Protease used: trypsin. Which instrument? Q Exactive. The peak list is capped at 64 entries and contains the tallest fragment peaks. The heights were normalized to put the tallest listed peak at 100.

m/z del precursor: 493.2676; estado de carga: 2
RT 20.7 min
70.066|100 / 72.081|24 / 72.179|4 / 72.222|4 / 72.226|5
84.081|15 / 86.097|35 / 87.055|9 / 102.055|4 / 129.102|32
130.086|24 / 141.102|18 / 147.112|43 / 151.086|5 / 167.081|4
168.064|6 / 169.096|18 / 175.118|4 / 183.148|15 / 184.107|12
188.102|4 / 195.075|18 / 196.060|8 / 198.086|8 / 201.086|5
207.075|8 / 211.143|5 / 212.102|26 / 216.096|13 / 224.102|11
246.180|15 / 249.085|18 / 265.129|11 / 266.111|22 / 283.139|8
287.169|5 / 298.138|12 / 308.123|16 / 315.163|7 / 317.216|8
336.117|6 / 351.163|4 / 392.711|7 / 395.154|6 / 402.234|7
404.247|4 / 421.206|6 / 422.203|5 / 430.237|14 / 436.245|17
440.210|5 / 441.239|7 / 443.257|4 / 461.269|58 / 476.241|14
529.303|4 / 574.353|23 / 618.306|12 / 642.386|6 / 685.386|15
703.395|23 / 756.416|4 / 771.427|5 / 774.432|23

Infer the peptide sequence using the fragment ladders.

The precursor m/z of 493.2676 at charge 2+ translates to a neutral mass of 984.521 Da.

Series: y; read from: C-terminus; start: water plus a proton (19.018):
y1 147.112: +128.094 = K
y2 246.180: +99.068 = V
y3 317.216: +71.036 = A
y4 404.247: +87.031 = S
y5 461.269: +57.022 = G
y6 574.353: +113.084 = L/I
y7 703.395: +129.042 = E
y8 774.432: +71.037 = A
Subtracting the last y ion from MH+: 211.10 = a gap, perhaps N + P

Stepping through the b ions from the N-terminus, beginning from a proton (1.007):
b2 212.102: +211.095 = a gap, perhaps N + P
b3 283.139: +71.037 = A

Result: <211.095>AELGSAVK, incomplete where a mass is shown. Mass does not tell L from I, so L stands for either.

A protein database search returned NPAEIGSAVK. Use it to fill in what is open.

- NP: calculated 211.096, observed 211.095
Peptide mass: 984.524 Da (calculated).

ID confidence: 0.99
Annotated peaks: 70.066: P immonium, 72.081: V immonium, 84.081: K-17 immonium, 86.097: L/I immonium, 87.055: a1, 102.055: E immonium, 129.102: y1-18, 130.086: y1-17, 141.102: int(PA-28), 147.112: y1, 169.096: int(PA), 184.107: a2, 195.075: b2-17, 198.086: int(GSA-18), 201.086: int(AE), 212.102: b2, 216.096: int(GSA), 246.180: y2, 265.129: b3-18, 266.111: b3-17, 283.139: b3, 298.138: int(PAE), 315.163: int(GSAV), 317.216: y3, 395.154: b4-17, 404.247: y4, 436.245: y9(2+), 443.257: y5-18, 461.269: y5, 574.353: y6, 685.386: y7-18, 703.395: y7, 756.416: y8-18, 774.432: y8